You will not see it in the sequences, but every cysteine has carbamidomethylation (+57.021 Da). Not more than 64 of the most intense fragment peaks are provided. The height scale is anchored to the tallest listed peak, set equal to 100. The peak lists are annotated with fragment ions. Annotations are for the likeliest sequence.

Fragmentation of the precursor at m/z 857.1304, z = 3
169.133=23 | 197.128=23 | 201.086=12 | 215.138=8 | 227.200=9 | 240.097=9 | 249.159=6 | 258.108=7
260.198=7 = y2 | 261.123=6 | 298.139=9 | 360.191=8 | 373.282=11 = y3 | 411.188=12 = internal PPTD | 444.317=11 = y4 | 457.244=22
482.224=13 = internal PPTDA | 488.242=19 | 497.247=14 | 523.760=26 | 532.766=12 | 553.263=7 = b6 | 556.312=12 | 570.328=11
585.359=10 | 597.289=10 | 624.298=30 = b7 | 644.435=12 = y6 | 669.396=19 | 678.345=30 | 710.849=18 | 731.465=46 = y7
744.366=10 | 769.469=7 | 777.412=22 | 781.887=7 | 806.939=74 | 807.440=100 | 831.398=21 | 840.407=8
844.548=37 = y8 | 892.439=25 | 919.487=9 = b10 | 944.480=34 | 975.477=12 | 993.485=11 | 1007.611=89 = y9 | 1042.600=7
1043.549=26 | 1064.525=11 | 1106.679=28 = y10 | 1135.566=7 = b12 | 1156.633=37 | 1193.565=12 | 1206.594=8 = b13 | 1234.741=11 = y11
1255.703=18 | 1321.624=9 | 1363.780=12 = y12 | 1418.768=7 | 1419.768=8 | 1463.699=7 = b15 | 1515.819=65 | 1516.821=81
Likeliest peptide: AAPPTDAPVVDTAEQVYISSLALLK, probability 99%
Modified residues: none
Theoretical neutral mass: 2568.3687 Da
Precursor mass error: +0.3 ppm
Share of listed intensity explained: 28%
Cleavages seen: 14 of 24
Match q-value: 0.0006
Protein match: 26S proteasome non-ATPase regulatory subunit 14 (Rpn11, Q9V3H2)
Protein positions: 14-38
Taxon: Drosophila melanogaster
Observed mass: 2568.369 Da

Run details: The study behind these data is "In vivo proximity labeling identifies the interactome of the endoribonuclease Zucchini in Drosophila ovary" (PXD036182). The origin of the sample is Drosophila melanogaster. Cleaved with trypsin. For these measurements the instrument was Orbitrap Eclipse and fragmentation was done by HCD.